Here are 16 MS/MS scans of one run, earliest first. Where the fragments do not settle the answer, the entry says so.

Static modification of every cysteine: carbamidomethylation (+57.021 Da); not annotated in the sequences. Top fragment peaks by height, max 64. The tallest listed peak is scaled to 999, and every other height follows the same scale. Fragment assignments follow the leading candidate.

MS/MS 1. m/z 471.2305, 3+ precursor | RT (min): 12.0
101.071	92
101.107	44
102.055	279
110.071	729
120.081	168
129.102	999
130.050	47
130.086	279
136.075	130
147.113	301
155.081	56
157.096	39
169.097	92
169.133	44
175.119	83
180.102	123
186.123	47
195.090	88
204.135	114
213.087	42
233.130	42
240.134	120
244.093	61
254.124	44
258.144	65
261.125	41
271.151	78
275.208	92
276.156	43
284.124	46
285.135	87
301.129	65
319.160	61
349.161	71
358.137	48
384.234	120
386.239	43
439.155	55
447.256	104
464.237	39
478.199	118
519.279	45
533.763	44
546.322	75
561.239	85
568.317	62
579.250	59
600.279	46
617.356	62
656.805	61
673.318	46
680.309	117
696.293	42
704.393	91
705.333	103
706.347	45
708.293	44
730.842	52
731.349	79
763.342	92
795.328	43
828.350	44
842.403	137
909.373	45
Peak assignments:
y1	147.113
y2	204.135
y3	319.160
y4	447.256
y5	546.322
y6	617.356
y7	704.393
b2	195.090
b4	349.161
b5	478.199
b6	579.250
b7	708.293
b8	795.328
y1-H2O	129.102
y1-NH3	130.086
y2-H2O	186.123
b6-H2O	561.239
prec²⁺	706.347
internal-SAV-H2O	240.134
internal-SAV	258.144
internal-PGE	284.124
internal-SAVK	386.239
K immonium	101.107
E immonium	102.055
H immonium	110.071
Rank 1: HGPGETESAVKDGK - confident
Share of listed intensity explained: 59% | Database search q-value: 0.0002 | Observed mass: 1410.670 Da

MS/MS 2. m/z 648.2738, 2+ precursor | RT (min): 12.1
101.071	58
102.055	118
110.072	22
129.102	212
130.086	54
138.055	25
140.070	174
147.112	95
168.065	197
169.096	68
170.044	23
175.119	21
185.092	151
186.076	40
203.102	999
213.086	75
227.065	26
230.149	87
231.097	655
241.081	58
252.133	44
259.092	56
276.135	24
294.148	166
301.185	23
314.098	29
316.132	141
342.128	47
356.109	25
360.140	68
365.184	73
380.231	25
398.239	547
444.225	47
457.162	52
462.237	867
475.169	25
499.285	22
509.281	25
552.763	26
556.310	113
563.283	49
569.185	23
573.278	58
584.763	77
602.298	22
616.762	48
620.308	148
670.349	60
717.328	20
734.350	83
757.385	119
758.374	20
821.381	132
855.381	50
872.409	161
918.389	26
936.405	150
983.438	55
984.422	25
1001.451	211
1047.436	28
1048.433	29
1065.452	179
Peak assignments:
y1	147.112
y2	294.148
y3	365.184
y4	462.237
y5	563.283
y6	620.308
y7	734.350
y8	821.381
y9	936.405
y10	1065.452
b2	231.097
b3	360.140
b4	475.169
y1-H2O	129.102
y1-NH3	130.086
y2-CH4SO	230.149
y2-H2O	276.135
y3-CH4SO	301.185
y4-CH4SO	398.239
y4-H2O	444.225
y5-CH4SO	499.285
y6-CH4SO	556.310
y6-H2O	602.298
y7-CH4SO	670.349
y7-NH3	717.328
y8-CH4SO	757.385
y9-CH4SO	872.409
y9-H2O	918.389
y10-CH4SO	1001.451
y10-H2O	1047.436
y10-NH3	1048.433
b2-H2O	213.086
b3-H2O	342.128
a2	203.102
internal-PA	169.096
internal-EE-H2O	241.081
internal-EE	259.092
internal-PAM[Oxidation]	316.132
E immonium	102.055
Rank 1: TEEDSNGTPAM[Oxidation]K - confident
Share of listed intensity explained: 82% | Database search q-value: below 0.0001 | Observed mass: 1294.533 Da

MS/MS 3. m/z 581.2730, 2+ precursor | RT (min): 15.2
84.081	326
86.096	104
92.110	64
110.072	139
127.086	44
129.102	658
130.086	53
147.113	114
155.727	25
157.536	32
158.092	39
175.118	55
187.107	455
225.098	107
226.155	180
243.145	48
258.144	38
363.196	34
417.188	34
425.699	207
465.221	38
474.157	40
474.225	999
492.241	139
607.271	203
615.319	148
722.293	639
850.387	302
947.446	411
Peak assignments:
y1	175.118
y3	363.196
y4	492.241
y5	607.271
y6	722.293
y7	850.387
y7²⁺	425.699
y8	947.446
y8²⁺	474.225
y1-NH3	158.092
y7-NH3²⁺	417.188
y8-H2O²⁺	465.221
a2	187.107
internal-PK	226.155
K-NH3 immonium	84.081
Rank 1: DVPKDDESTR - confident
Share of listed intensity explained: 72% | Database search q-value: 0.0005 | Observed mass: 1160.531 Da

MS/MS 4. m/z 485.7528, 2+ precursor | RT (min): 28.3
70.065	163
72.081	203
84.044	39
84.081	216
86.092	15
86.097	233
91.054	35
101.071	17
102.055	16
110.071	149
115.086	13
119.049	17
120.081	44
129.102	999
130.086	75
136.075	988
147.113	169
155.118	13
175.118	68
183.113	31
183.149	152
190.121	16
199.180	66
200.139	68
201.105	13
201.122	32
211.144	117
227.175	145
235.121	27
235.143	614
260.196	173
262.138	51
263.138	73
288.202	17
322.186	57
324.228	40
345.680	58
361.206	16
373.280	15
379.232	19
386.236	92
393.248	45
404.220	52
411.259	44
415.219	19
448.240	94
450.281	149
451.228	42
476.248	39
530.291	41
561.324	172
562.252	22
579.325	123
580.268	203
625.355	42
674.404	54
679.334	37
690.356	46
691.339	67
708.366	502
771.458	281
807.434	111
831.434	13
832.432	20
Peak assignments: no assignments
Rank 1: no peptide assigned
Observed mass: 969.491 Da

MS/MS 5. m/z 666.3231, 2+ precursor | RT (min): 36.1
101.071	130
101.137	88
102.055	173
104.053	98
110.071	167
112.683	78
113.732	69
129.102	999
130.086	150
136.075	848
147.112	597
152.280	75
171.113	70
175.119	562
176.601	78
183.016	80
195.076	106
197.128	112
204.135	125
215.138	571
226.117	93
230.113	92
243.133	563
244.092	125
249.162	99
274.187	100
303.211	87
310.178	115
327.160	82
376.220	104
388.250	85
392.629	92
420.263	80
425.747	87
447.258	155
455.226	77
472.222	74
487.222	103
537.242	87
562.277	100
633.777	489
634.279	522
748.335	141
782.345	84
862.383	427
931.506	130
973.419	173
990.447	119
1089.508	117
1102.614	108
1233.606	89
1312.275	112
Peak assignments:
y1	147.112
y4	376.220
y5	447.258
y6	562.277
y8	748.335
y9	862.383
y10	990.447
y11	1089.508
b2	243.133
y1-H2O	129.102
y1-NH3	130.086
y10-NH3	973.419
y10-NH3²⁺	487.222
a1	102.055
a2	215.138
internal-GAT	230.113
internal-DAG	244.092
Q immonium	101.071
Rank 1: EIVQNADDAGATK - confident
Share of listed intensity explained: 48% | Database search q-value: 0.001 | Observed mass: 1330.632 Da

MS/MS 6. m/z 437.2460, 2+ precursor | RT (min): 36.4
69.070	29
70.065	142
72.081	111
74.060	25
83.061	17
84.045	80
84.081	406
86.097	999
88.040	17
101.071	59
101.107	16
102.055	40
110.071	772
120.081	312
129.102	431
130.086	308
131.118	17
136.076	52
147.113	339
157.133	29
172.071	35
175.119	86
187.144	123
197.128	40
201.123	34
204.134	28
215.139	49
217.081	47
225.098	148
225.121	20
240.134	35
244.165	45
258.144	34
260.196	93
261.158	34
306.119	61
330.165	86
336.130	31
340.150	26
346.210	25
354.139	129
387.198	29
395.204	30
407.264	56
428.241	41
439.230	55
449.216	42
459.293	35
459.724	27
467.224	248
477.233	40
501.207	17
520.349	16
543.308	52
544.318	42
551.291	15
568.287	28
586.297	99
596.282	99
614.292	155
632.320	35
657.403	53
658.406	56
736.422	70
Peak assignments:
y1	147.113
y2	260.196
y3	407.264
y4	520.349
y6	736.422
b2	225.098
b3	354.139
b4	467.224
b5	614.292
y1-H2O	129.102
y1-NH3	130.086
b3-H2O	336.130
b4-H2O	449.216
b5-H2O	596.282
a4	439.230
a5	586.297
prec-H2O²⁺	428.241
internal-SE	217.081
internal-IF	261.158
internal-SEI	330.165
internal-SEIF	477.233
E-H2O immonium	84.045
K-NH3 immonium	84.081
L/I immonium	86.097
K immonium	101.107
E immonium	102.055
H immonium	110.071
F immonium	120.081
Rank 1: HSEIFLK - confident
Share of listed intensity explained: 77% | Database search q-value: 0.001 | Observed mass: 872.477 Da

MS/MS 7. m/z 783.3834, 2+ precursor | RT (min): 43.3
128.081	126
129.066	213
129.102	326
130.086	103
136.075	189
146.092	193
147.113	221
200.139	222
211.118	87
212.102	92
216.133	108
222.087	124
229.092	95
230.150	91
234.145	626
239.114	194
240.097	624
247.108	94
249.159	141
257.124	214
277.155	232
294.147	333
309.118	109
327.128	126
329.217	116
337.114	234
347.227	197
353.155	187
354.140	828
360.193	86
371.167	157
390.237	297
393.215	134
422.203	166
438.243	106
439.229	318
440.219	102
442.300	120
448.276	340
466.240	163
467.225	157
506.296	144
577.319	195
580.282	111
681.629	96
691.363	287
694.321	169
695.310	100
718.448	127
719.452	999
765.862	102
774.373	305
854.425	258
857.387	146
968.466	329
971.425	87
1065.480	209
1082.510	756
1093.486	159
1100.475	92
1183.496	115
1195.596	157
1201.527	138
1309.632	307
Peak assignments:
y1	147.113
y2	234.145
y3	347.227
y4	448.276
y5	577.319
y6	691.363
y7	854.425
y8	968.466
y9	1082.510
y10	1195.596
y11	1309.632
b2	257.124
b3	371.167
y1-H2O	129.102
y1-NH3	130.086
y2-H2O	216.133
y3-H2O	329.217
y9-NH3	1065.480
b2-H2O	239.114
b2-NH3	240.097
b3-H2O	353.155
b3-NH3	354.140
b4-H2O	466.240
b4-NH3	467.225
b5-H2O	580.282
b6-H2O	694.321
b6-NH3	695.310
b7-H2O	857.387
b8-H2O	971.425
b9-H2O	1100.475
b10-H2O	1201.527
prec-H2O²⁺	774.373
internal-NN	229.092
Y immonium	136.075
Rank 1: QQNINNYNETISK - confident
Share of listed intensity explained: 61% | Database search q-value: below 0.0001 | Observed mass: 1564.752 Da

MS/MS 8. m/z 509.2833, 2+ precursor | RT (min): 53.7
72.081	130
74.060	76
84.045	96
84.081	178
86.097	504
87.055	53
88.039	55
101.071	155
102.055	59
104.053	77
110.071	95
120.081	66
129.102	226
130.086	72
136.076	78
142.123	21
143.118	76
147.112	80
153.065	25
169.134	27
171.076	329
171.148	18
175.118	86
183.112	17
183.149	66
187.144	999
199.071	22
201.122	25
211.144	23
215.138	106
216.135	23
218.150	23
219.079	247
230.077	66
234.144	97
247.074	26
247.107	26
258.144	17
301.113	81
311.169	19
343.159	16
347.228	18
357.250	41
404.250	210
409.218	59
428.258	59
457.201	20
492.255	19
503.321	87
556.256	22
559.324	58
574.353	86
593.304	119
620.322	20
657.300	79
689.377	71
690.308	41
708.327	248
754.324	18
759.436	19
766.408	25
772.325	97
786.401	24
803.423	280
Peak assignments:
y1	147.112
y2	234.144
y3	347.228
y4	404.250
y5	503.321
y6	574.353
y7	689.377
y8	803.423
b2	215.138
y1-H2O	129.102
y1-NH3	130.086
y2-H2O	216.135
y8-NH3	786.401
b3-H2O	311.169
b8-H2O	766.408
a1	74.060
a2	187.144
internal-LS-H2O	183.112
internal-LS	201.122
internal-ND	230.077
internal-GLS	258.144
internal-NDA	301.113
internal-LND	343.159
V immonium	72.081
K-NH3 immonium	84.081
L/I immonium	86.097
N immonium	87.055
D immonium	88.039
Rank 1: TLNDAVGLSK - confident
Share of listed intensity explained: 59% | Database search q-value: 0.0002 | Observed mass: 1016.552 Da
Probable second peptide in the scan: DMDTM[Oxidation]SFR (2+), giving y1 175.118, b2 247.074, y3 409.218, y4 556.256, y5 657.300, y6 772.325

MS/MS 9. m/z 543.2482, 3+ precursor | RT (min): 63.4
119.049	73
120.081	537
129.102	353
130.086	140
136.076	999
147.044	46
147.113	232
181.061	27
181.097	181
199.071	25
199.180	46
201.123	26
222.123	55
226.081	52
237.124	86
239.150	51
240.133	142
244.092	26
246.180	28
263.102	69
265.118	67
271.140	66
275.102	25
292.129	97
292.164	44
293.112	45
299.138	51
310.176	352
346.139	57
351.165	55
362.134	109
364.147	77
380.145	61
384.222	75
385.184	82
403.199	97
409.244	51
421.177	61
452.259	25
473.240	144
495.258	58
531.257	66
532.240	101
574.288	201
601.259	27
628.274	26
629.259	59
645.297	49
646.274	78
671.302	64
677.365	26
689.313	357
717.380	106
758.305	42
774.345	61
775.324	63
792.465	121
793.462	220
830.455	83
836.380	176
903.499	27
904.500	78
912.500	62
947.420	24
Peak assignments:
y1	147.113
y2	310.176
y3	473.240
y3²⁺	237.124
y4	574.288
y5	689.313
y6	836.380
y1-H2O	129.102
y1-NH3	130.086
y2-H2O	292.164
y5-H2O	671.302
y7-H2O	947.420
b2-H2O	239.150
b2-NH3	240.133
b2-H2O²⁺	120.081
b3-NH3	403.199
b4-H2O	531.257
b4-NH3	532.240
b5-H2O	645.297
b6-H2O	774.345
b6-NH3	775.324
internal-EN-H2O	226.081
internal-EN	244.092
internal-FD	263.102
internal-TY	265.118
internal-YE-H2O	275.102
internal-YE	293.112
internal-FDT-H2O	346.139
internal-DTY-H2O	362.134
internal-FDT	364.147
internal-DTY	380.145
Y immonium	136.076
Rank 1: QKYENEFDTYYK - confident
Share of listed intensity explained: 70% | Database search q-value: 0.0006 | Observed mass: 1626.723 Da

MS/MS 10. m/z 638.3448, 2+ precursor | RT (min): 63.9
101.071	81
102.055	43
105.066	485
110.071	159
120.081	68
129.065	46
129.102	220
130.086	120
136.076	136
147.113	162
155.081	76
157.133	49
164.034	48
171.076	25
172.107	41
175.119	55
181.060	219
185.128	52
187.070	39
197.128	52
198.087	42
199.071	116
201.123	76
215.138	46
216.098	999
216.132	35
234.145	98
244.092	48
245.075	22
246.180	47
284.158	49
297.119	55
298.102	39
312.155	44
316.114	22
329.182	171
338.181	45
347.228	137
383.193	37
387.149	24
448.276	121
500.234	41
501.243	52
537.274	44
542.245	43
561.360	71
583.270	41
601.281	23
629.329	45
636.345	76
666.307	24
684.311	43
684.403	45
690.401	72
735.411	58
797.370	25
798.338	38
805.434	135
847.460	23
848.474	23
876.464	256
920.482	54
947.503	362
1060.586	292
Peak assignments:
y1	147.113
y2	246.180
y3	347.228
y4	448.276
y5	561.360
y6	690.401
y7	805.434
y8	876.464
y9	947.503
y10	1060.586
b2	216.098
b3	329.182
y1-H2O	129.102
y1-NH3	130.086
b2-H2O	198.087
b2-NH3	199.071
b3-NH3	312.155
b4-NH3	383.193
internal-LA-CO	157.133
internal-LA	185.128
internal-AD	187.070
internal-LT-H2O	197.128
internal-TV	201.123
internal-LT	215.138
internal-DE	245.075
internal-ADE-H2O	298.102
internal-ADE	316.114
internal-AADE	387.149
Q immonium	101.071
E immonium	102.055
Rank 1: SQLAADELTTVK - confident
Share of listed intensity explained: 62% | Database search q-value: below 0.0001 | Observed mass: 1274.675 Da

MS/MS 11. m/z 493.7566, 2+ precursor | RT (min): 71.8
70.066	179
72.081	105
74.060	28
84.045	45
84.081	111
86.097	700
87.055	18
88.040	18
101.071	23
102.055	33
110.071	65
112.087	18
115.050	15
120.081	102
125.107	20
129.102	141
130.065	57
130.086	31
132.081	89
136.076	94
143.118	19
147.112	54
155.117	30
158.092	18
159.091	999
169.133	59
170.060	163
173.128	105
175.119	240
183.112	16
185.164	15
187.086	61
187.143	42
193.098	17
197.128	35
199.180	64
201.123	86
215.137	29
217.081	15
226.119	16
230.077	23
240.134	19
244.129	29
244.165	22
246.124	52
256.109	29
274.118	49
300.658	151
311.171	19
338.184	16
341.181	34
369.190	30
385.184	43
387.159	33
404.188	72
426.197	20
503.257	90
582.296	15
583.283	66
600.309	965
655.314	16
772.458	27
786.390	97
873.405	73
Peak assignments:
y1	175.119
y3	404.188
y4	503.257
y5	600.309
y5²⁺	300.658
y6	786.390
b2	201.123
y1-NH3	158.092
y3-NH3	387.159
y5-H2O	582.296
y5-NH3	583.283
y6-NH3²⁺	385.184
b2-H2O	183.112
b3-H2O	369.190
a2	173.128
internal-PV-CO	169.133
internal-PV	197.128
internal-ND	230.077
internal-SW-CO	246.124
internal-SW-H2O	256.109
internal-SW	274.118
internal-PVN	311.171
internal-PVND	426.197
P immonium	70.066
V immonium	72.081
L/I immonium	86.097
N immonium	87.055
D immonium	88.040
R-NH3 immonium	112.087
W immonium	159.091
Rank 1: LSWPVNDR - confident
Share of listed intensity explained: 73% | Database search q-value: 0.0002 | Observed mass: 985.499 Da

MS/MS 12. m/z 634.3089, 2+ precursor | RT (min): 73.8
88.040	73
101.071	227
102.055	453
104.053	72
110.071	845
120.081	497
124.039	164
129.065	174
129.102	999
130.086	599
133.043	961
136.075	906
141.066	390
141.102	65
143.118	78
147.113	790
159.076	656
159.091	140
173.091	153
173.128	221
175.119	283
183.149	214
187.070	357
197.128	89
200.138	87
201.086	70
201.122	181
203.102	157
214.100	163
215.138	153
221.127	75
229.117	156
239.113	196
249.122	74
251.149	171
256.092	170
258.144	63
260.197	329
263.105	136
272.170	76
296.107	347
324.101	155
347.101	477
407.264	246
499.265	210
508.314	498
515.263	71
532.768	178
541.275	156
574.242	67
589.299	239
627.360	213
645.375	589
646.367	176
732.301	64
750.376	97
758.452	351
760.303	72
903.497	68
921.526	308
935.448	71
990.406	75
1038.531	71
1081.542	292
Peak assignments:
y1	147.113
y2	260.197
y3	407.264
y4	508.314
y5	645.375
y6	758.452
y7	921.526
y8	1081.542
y8²⁺	541.275
b2	187.070
b3	347.101
b6	760.303
y1-H2O	129.102
y1-NH3	130.086
y5-H2O	627.360
y7-H2O	903.497
y8-NH3²⁺	532.768
b8-H2O	990.406
a2	159.076
internal-TF-CO	221.127
internal-HT	239.113
internal-TF	249.122
internal-LH	251.149
internal-CY-CO	296.107
internal-CY	324.101
internal-LHTF	499.265
internal-YLHT	515.263
internal-CYLH	574.242
E immonium	102.055
H immonium	110.071
F immonium	120.081
C(cam) immonium	133.043
Y immonium	136.075
Rank 1: GECYLHTFLK - confident
Share of listed intensity explained: 73% | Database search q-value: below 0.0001 | Observed mass: 1266.603 Da

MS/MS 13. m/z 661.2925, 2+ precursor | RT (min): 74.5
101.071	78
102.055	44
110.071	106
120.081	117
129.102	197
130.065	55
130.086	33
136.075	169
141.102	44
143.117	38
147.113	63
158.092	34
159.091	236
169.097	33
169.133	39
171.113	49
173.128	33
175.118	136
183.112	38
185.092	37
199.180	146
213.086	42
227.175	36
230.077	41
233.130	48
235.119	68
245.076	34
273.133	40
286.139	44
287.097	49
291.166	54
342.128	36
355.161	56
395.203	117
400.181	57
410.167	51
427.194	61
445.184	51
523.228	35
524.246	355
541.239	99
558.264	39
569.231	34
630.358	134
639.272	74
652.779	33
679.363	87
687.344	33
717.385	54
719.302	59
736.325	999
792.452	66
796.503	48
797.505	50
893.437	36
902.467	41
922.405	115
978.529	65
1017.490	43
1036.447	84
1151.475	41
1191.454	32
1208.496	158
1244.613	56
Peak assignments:
y1	175.118
y3	395.203
y4	524.246
y5	639.272
y6	736.325
y7	922.405
y8	1036.447
y9	1151.475
y10	1208.496
b2	171.113
b3	286.139
b4	400.181
y1-NH3	158.092
y6-NH3	719.302
b5-NH3	569.231
a2	143.117
prec-NH3²⁺	652.779
internal-PD-CO	185.092
internal-PD	213.086
internal-DN	230.077
internal-DE	245.076
internal-GDN	287.097
internal-PDE	342.128
E immonium	102.055
Y immonium	136.075
W immonium	159.091
Rank 1: IGDNWPDEGYR - confident
Share of listed intensity explained: 57% | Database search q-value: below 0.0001 | Observed mass: 1320.570 Da

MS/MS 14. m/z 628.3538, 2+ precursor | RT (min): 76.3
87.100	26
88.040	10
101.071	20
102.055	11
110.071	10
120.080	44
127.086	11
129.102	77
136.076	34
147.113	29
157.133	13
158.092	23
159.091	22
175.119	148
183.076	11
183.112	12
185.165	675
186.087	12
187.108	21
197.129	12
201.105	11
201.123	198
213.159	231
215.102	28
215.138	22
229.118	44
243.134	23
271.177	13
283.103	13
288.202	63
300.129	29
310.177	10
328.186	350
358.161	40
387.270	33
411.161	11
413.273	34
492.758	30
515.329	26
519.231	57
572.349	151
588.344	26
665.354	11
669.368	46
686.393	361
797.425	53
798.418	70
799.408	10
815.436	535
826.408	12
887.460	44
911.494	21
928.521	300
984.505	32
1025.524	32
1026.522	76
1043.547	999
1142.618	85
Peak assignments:
y1	175.119
y2	288.202
y3	387.270
y4	515.329
y5	572.349
y6	686.393
y7	815.436
y8	928.521
y9	1043.547
y10	1142.618
b2	213.159
b3	328.186
y1-NH3	158.092
y2-NH3	271.177
y6-NH3	669.368
y7-H2O	797.425
y8-NH3	911.494
y9-NH3	1026.522
b3-H2O	310.177
a2	185.165
internal-GQ	186.087
internal-VD-CO	187.108
internal-DI-CO	201.123
internal-VD	215.102
internal-IE-CO	215.138
internal-DI	229.118
internal-IE	243.134
internal-NGQ	300.129
internal-DIE	358.161
D immonium	88.040
Q immonium	101.071
E immonium	102.055
Rank 1: LVDIENGQVLR - confident
Share of listed intensity explained: 87% | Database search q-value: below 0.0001 | Observed mass: 1254.693 Da

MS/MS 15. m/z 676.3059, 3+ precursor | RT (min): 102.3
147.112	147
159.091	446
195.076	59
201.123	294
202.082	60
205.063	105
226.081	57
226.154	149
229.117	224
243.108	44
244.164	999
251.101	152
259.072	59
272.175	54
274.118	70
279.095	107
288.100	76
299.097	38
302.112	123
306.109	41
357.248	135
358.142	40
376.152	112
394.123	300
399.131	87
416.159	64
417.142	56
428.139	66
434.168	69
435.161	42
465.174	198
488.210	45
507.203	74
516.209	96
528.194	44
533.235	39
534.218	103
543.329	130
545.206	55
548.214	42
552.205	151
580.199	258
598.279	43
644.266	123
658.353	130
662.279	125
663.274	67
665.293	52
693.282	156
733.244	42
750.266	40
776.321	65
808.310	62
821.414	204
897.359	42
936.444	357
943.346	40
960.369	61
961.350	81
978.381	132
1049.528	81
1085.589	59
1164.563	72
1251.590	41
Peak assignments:
y1	147.112
y2	244.164
y3	357.248
y4	543.329
y5	658.353
y6	821.414
y7	936.444
y8	1049.528
y9	1164.563
y10	1251.590
b2	229.117
b3	376.152
b5	534.218
b6	662.279
b7	776.321
b9	978.381
y2-H2O	226.154
b3-H2O	358.142
b5-H2O	516.209
b6-CH4SO	598.279
b6-H2O	644.266
b9-H2O	960.369
b9-NH3	961.350
a2	201.123
internal-NS	202.082
internal-M[Oxidation]G	205.063
internal-QN	243.108
internal-DY-CO	251.101
internal-DW-CO	274.118
internal-DY	279.095
internal-M[Oxidation]GT-H2O	288.100
internal-DW	302.112
internal-M[Oxidation]GT	306.109
internal-DYD	394.123
internal-M[Oxidation]GTQ	434.168
internal-YDW	465.174
internal-DIDY	507.203
internal-DYDW	580.199
W immonium	159.091
Rank 1: VEM[Oxidation]GTQNSDIDYDWIPK - confident
Share of listed intensity explained: 80% | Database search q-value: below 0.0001 | Observed mass: 2025.896 Da

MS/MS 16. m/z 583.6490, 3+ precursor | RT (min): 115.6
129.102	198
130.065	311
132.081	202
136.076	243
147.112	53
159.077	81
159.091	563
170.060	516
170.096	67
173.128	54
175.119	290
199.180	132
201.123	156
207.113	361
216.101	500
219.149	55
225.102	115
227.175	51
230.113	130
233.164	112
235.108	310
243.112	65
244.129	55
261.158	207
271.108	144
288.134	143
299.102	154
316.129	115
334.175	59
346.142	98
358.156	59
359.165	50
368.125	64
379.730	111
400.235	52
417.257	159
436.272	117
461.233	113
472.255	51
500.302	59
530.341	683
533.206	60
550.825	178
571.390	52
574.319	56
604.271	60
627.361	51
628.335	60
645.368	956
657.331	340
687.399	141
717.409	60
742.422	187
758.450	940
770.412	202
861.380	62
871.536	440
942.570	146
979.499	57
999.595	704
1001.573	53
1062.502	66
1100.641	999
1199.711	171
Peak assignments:
y1	175.119
y3	417.257
y4	530.341
y5	645.368
y6	758.450
y6²⁺	379.730
y7	871.536
y7²⁺	436.272
y8	942.570
y9	999.595
y9²⁺	500.302
y10	1100.641
y10²⁺	550.825
y11	1199.711
y13²⁺	717.409
b2	316.129
y5-H2O	627.361
y5-NH3	628.335
a2	288.134
internal-TG	159.077
internal-VT-CO	173.128
internal-LL-CO	199.180
internal-VT	201.123
internal-SF-CO	207.113
internal-LL	227.175
internal-TGA	230.113
internal-SF	235.108
internal-SFV	334.175
W immonium	159.091
Rank 1: WESFVTGALLDINKR - confident
Share of listed intensity explained: 63% | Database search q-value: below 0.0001 | Observed mass: 1747.925 Da

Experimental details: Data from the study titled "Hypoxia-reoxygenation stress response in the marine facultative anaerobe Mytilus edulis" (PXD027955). Species: Mytilus edulis. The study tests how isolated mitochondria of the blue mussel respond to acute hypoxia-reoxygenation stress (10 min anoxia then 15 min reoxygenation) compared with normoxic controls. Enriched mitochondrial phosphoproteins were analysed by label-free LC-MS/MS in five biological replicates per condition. Experimental condition: material: digestive gland mitochondria; extract: phosphoprotein enrichment; treatment: hypoxia-reoxygenation (10 min anoxia, 15 min reoxygenation). The digestion used trypsin. Acquisition instrument: Q Exactive.